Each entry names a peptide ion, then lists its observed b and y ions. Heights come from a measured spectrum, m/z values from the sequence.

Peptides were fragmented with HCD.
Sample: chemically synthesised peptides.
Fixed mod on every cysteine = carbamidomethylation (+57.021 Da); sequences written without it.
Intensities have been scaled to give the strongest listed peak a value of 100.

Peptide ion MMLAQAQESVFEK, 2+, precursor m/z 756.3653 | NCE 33
147.113   13 = y1
263.088   100 = b2
276.155   10 = y2
376.172   39 = b3
423.224   35 = y3
447.209   8 = b4
469.235   1 = y8++
522.292   10 = y4
533.264   1 = y9++
575.268   3 = b5
609.324   23 = y5
646.305   3 = b6
738.367   17 = y6
774.364   1 = b7
866.425   16 = y7
903.406   1 = b8
937.463   41 = y8
990.438   1 = b9
1065.521   20 = y9
1136.558   34 = y10
1249.642   15 = y11
1380.683   2 = y12

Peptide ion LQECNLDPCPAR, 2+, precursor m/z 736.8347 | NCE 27
175.119   7 = y1
242.150   33 = b2
343.209   14 = y3
371.193   10 = b3
531.223   3 = b4
600.292   100 = y5
645.266   5 = b5
680.293   6 = y11++
715.319   32 = y6
758.350   5 = b6
828.403   10 = y7
873.377   13 = b7
942.446   13 = y8
1102.477   20 = y9
1130.460   4 = b9
1231.519   45 = y10

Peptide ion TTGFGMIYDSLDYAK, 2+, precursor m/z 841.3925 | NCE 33
147.113   24 = y1
203.103   33 = b2
218.150   26 = y2
260.124   19 = b3
381.213   42 = y3
464.214   4 = b5
496.240   30 = y4
595.254   8 = b6
609.324   15 = y5
696.356   39 = y6
708.339   7 = b7
811.383   33 = y7
974.447   100 = y8
1087.531   53 = y9
1218.571   16 = y10
1275.593   61 = y11
1422.661   7 = y12
1479.682   19 = y13

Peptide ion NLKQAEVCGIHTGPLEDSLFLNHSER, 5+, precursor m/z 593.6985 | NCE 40
175.119   74 = y1
228.134   32 = b2
264.630   17 = y4++
304.162   11 = y2
321.651   19 = y5++
356.229   9 = b3
378.193   23 = y6++
391.194   51 = y3
451.728   47 = y7++
484.288   19 = b4
528.253   52 = y4
540.284   5 = b15+++
551.786   16 = y9++
555.325   19 = b5
557.290   8 = b10++
625.819   6 = b11++
642.295   100 = y5
676.343   7 = b12++
684.367   23 = b6
704.854   13 = b13++
755.379   83 = y6
807.400   10 = y14++
902.448   75 = y7
1000.488   7 = b9
1102.564   11 = y9
1217.591   13 = y10

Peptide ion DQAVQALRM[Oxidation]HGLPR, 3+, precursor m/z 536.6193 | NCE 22
175.119   1 = y1
244.093   33 = b2
290.172   1 = y5++
315.130   21 = b3
385.256   1 = y3
414.198   6 = b4
441.740   6 = y7++
441.743   6 = b8++
442.277   4 = y4
498.282   18 = y8++
533.801   17 = y9++
542.257   2 = b5
579.336   1 = y5
583.790   4 = b10++
597.830   48 = y10++
613.294   1 = b6
647.364   40 = y11++
668.843   3 = b12++
682.883   100 = y12++
726.372   3 = y6
726.378   3 = b7

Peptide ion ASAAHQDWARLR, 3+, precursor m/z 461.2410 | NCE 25
159.076   16 = b2
175.119   3 = y1
230.114   9 = b3
258.174   1 = y4++
301.151   4 = b4
351.214   45 = y5++
408.727   5 = y6++
472.757   23 = y7++
541.286   75 = y8++
547.760   2 = b10++
566.268   1 = b6
576.805   60 = y9++
604.302   4 = b11++
612.323   100 = y10++
655.839   42 = y11++
681.295   12 = b7
701.421   4 = y5
816.448   1 = y6

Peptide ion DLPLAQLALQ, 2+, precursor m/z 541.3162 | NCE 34
147.076   100 = y1
229.118   11 = b2
260.160   41 = y2
326.171   10 = b3
331.198   4 = y3
439.255   3 = b4
444.282   5 = y4
510.292   5 = b5
572.340   1 = y5
638.351   4 = b6
643.377   1 = y6
751.435   3 = b7
822.472   3 = b8
853.514   3 = y8
935.556   1 = b9